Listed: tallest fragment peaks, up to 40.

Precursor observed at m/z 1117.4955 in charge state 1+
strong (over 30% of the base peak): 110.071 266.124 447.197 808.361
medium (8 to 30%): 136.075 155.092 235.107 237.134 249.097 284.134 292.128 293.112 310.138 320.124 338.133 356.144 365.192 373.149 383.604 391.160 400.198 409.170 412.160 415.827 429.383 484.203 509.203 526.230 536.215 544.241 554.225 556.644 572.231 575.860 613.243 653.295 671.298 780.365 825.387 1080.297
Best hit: AYSSYVHQY
Posterior probability: 0.99
Mods: none
Formula: C52H68N12O16
Theoretical neutral mass: 1116.4876 Da
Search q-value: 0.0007
Source protein: Amyloid protein-binding protein 2 (APPBP2, Q92624)
Precursor neutral mass: 1116.488 Da
Order not fixed by the main ion series: A1-Y2, Q8-Y9
Marked peaks: 310.138 y2, 447.197 y3, 235.107 b2, 409.170 b4, 572.231 b5, 671.298 b6, 808.361 b7, 292.128 y2-18, 391.160 b4-18, 554.225 b5-18, 653.295 b6-18, 544.241 a5, 780.365 a7, 237.134 internal VH, 266.124 internal HQ, 320.124 internal YSS-18, 338.133 internal YSS, 365.192 internal VHQ, 400.198 internal YVH, 110.071 imm(H), 136.075 imm(Y)

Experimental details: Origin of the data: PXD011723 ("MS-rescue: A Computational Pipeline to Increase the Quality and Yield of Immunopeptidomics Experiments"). The sample comes from Homo sapiens. The sample: strain: Jurkat; material: cells; health: T-cell acute lymphoblastic leukemia; treatment: lysis with sodium deoxycholate; dose: 0.25% (w/v); extract: HLA class I immunoprecipitation (W6/32); fraction: pooled even fractions. The peptides were measured without protease digestion. Spectra were acquired on Orbitrap Fusion Lumos.